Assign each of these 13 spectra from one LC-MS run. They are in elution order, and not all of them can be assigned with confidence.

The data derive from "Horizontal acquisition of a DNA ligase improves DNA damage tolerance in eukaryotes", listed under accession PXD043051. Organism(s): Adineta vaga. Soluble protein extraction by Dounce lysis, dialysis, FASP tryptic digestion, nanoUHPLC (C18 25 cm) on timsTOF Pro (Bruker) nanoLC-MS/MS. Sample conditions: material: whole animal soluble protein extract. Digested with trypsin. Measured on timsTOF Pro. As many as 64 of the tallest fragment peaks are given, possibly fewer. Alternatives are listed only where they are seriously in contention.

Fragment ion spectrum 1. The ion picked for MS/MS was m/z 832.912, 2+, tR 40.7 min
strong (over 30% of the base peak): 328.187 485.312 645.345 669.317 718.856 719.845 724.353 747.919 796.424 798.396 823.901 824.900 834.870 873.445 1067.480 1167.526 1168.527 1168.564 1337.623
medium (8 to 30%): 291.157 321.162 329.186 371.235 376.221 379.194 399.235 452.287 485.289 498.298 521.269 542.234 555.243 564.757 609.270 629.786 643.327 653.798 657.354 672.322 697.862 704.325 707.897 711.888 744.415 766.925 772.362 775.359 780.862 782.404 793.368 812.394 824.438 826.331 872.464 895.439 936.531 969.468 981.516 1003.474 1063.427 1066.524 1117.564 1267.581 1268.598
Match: EVVAVTGDGTNDGPALK with a sodium ion in place of a proton (+21.982 Da) (unlocalised)
Confidence: 0.40
Lower-ranked matches: something else, 0.60
Fragment assignments: y5 485.31, y9 872.46, y12 1167.53, y14 1337.62, y14++ 669.32, y15++ 718.86, b3 328.19, b5 498.30, b8 793.37, y8-NH3 798.40, b8-H2O 775.36, parent-H2O++ 823.90

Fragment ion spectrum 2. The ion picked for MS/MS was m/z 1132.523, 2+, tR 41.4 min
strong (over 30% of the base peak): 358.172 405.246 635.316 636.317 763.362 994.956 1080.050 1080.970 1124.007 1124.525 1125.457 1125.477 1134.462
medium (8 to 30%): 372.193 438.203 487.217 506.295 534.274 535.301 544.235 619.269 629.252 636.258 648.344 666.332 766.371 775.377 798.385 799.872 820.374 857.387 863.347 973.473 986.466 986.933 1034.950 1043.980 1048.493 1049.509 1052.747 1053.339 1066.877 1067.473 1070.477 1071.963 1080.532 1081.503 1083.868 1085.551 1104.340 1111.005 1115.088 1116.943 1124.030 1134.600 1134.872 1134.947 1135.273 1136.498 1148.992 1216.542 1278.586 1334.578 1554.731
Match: YIKENS[Formyl]GIDTESTYPYEAR
Confidence: 0.20
Lower-ranked matches: YIKENS[Formyl]GLDTESTYPYEAR, 0.20; something else, 0.60
The sequence fits with Ile and with Leu.
Fragment assignments (first sequence): y5 635.32, y6 798.39, y8 986.47, y10 1216.54, b3 405.25, b5 648.34, b6 763.36, b7 820.37, b9 1048.49, b11 1278.59, y3-NH3 358.17, parent-NH3++ 1124.01, KENS[Formyl] internal 487.22

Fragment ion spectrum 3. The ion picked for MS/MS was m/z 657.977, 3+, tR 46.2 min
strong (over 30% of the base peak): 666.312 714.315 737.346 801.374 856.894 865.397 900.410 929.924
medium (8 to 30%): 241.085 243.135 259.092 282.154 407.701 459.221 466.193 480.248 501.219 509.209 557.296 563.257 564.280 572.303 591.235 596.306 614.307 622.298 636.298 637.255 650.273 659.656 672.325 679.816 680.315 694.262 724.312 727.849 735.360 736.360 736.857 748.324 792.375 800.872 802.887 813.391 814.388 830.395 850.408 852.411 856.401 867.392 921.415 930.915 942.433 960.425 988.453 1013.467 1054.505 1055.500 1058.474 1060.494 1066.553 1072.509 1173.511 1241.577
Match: IEEELGNNATYAGEDAFK isolated at M+1
Confidence: 0.85
Lower-ranked matches: something else, 0.15
Modifications: none | Intensity explained: 25% | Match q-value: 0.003
Fragment assignments: y4 480.25, y6 666.31, y7 737.35, y8 900.41, y10 1072.51, b2 243.14, b4 501.22, b5 614.31

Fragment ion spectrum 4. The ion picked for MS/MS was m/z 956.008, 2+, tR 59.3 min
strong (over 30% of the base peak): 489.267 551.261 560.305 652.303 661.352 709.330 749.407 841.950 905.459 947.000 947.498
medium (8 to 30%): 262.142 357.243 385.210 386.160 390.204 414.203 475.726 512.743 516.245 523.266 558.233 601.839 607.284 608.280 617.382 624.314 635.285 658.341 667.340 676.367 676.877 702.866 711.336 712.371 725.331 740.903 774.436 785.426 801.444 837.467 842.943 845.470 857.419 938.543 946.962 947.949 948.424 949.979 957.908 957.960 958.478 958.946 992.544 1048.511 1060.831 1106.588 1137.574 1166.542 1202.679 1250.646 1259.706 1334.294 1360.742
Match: unassigned

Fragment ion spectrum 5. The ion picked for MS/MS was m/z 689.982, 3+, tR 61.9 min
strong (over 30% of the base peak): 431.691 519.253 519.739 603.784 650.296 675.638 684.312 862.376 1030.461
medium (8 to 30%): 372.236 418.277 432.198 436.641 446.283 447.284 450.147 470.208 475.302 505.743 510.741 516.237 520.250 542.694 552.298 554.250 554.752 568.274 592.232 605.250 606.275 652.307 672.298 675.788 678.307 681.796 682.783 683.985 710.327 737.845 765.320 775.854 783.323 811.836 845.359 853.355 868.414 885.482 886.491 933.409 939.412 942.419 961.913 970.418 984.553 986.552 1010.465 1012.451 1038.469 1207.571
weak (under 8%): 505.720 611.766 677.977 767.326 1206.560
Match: no peptide assigned

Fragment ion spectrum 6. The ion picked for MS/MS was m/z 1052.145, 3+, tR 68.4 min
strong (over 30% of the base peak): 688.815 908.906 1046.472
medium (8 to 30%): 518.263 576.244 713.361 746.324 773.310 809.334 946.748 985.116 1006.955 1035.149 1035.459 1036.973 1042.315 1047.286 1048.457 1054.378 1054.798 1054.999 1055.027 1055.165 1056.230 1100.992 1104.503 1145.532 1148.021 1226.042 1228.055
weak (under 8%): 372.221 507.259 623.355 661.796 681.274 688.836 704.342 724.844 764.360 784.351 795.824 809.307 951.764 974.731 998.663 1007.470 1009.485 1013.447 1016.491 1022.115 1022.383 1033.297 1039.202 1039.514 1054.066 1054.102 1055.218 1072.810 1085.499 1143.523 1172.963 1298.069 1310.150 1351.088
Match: FGEQNKNEIFMPIDDPHGYIQC[Carbamidomethyl]AM[Oxidation]NR[Methyl]
Confidence: 0.40
Lower-ranked matches: something else, 0.60
Fragment assignments: y5 681.27, y6 809.33, y8 1085.50, y11++ 688.82, y12++ 746.32, y15++ 908.91, y18++ 1104.50, y20++ 1226.04, b5 576.24, b6 704.34, b17++ 1006.96, b18++ 1035.46, parent-NH3+++ 1046.47

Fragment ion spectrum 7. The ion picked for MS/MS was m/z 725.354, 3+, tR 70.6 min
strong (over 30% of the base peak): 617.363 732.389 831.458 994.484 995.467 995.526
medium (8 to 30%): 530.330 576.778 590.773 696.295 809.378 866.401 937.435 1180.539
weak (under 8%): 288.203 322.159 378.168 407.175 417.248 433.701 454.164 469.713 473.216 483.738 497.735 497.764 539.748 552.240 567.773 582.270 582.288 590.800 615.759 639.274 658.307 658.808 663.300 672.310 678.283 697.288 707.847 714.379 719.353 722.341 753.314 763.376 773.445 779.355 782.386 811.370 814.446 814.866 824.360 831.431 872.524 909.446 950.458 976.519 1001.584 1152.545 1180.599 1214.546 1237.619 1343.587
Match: LEHDGSGIGAGWYVDSVE[Methyl]VR[Methyl]
Confidence: 0.70
Lower-ranked matches: something else, 0.30
Fragment assignments: y2 288.20, y4 530.33, y5 617.36, y6 732.39, y7 831.46, y8++ 497.76, y9 1180.60, y9++ 590.80, y10 1237.62, b5 552.24, b6 639.27, b7 696.30, b8 809.38, b9 866.40, b9++ 433.70, b10 937.44, b11++ 497.74, b12 1180.54, b12++ 590.77, b13++ 672.31, b15++ 779.36, y6-H2O 714.38, y8-H2O 976.52, y9-NH3++ 582.29, b7-H2O 678.28, b13-H2O++ 663.30, a10 909.45, a12 1152.55, parent-H2O+++ 719.35, YVD internal 378.17

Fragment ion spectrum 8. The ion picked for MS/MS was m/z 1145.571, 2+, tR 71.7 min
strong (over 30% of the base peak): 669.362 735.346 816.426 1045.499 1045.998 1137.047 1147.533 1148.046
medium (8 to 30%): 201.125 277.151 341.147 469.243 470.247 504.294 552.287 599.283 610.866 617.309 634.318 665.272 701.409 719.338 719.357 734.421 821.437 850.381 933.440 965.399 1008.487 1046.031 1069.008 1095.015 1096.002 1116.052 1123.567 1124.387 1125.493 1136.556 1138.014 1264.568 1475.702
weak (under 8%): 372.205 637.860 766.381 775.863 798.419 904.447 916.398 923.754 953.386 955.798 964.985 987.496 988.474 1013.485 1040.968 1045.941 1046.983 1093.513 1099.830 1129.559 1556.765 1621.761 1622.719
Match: LSPENKFPIWLDDGC[Carbamidomethyl]E[Methyl]VTR
Confidence: 0.35
Lower-ranked matches: something else, 0.65
Fragment assignments: y6 735.35, y7 850.38, y8 965.40, y10 1264.57, y13 1621.76, y17++ 1045.50, b2 201.13, b6 669.36, b7 816.43, y16-NH3++ 988.47, b7-H2O 798.42, parent-H2O++ 1136.56, parent-NH3++ 1137.05, PEN internal 341.15, PENK internal 469.24, y17++ isotope 1046.00

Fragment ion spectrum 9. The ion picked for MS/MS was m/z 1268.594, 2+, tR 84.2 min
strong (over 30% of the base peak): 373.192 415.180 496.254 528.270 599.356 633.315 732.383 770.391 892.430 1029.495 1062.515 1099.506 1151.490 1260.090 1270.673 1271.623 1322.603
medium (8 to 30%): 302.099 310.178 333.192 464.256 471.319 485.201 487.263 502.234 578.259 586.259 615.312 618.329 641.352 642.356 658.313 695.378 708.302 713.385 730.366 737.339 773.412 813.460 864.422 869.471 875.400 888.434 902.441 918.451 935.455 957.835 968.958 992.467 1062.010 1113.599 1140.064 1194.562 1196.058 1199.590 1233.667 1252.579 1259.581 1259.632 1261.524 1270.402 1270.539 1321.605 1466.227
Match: unknown

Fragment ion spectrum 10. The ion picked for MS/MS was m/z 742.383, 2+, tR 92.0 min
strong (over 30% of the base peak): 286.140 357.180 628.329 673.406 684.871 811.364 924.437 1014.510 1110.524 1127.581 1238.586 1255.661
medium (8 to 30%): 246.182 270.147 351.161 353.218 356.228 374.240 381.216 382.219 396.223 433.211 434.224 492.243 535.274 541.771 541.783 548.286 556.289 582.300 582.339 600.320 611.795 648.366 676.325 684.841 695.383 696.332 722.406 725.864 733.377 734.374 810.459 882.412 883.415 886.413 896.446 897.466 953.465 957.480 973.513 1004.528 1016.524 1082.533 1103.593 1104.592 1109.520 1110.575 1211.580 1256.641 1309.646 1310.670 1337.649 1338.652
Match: DIGAIGFDLWQVK and a sodium ion in place of a proton (+21.982 Da), position not fixed by the fragments
Confidence: 0.90
Fragment assignments: y2 246.18, y3 374.24, y5 673.41, y7 957.48, y8 1014.51, y9 1127.58, y11 1255.66, y11++ 628.33, y12++ 684.87, b3 286.14, b4 357.18, b8 811.36, b9 924.44, b10 1110.52, b11 1238.59, b12 1337.65, y3-H2O 356.23, y9-NH3 1110.58, a9 896.45, a10 1082.53, parent-H2O++ 733.38, b12 isotope 1338.65

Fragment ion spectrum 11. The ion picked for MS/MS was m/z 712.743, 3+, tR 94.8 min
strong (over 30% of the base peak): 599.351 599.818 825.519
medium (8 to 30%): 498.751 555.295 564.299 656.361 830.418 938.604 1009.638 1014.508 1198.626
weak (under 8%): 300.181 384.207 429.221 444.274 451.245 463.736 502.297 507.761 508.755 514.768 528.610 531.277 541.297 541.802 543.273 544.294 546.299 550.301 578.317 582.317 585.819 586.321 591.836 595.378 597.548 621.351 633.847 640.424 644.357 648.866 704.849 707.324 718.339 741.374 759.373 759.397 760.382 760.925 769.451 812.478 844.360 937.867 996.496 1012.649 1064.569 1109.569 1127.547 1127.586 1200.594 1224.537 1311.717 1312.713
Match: not identified

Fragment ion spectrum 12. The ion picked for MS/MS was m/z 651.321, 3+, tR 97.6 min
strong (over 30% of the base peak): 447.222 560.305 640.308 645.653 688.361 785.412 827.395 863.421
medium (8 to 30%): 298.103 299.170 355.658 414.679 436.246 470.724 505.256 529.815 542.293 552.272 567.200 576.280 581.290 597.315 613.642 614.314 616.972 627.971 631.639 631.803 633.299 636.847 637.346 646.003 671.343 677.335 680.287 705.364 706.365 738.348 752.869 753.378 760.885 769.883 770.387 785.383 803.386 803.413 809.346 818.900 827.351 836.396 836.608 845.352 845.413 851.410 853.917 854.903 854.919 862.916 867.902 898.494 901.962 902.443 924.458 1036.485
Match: NLADEIKDLIDQLGEGGK plus an aluminium ion in place of three protons (+23.958 Da), site not determined
Confidence: 0.90
Fragment assignments: y5 447.22, y6 560.31, y7 688.36, y8 827.35, y9++ 470.72, y13++ 705.36, y14++ 769.88, y15++ 827.40, y16++ 862.92, b3 299.17, b13++ 753.38, y6-H2O 542.29, y7-NH3 671.34, y8-H2O 809.35, y10-NH3 1036.49, y12-NH3++ 640.31, y14-H2O++ 760.89, y15-NH3++ 818.90, y16-H2O++ 853.92, parent-NH3+++ 645.65, y14++ isotope 770.39

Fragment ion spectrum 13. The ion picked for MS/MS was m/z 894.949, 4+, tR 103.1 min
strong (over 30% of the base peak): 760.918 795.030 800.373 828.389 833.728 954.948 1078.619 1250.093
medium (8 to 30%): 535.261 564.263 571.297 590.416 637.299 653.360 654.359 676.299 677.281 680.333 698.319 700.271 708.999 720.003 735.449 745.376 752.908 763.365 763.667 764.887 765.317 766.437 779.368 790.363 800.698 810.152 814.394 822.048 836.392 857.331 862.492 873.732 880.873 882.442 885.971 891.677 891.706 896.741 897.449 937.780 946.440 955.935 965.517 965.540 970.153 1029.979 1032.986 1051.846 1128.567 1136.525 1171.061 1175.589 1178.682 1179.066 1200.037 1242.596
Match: LVNLGC[Carbamidomethyl]AHGHPSFVMSNSFTN[Deamidated]QVLAQIELYTK
Confidence: 0.60
Lower-ranked matches: LVNLGC[Carbamidomethyl]AHGHPSFVMSN[Deamidated]SFTNQVLAQIELYTK, 0.10; LVNLGC[Carbamidomethyl]AHGHPSFVMSNSFTNQ[Deamidated]VLAQIELYTK, 0.05; something else, 0.25
The peaks do not settle the modification site.
Fragment assignments (first sequence): y5 653.36, y6 766.44, y8 965.54, y9 1078.62, b14++ 745.38, b18++ 954.95, b21++ 1136.53, b22+++ 800.70, b23++ 1250.09, b23+++ 833.73, b26+++ 937.78, y13-NH3++ 752.91, b18-NH3++ 946.44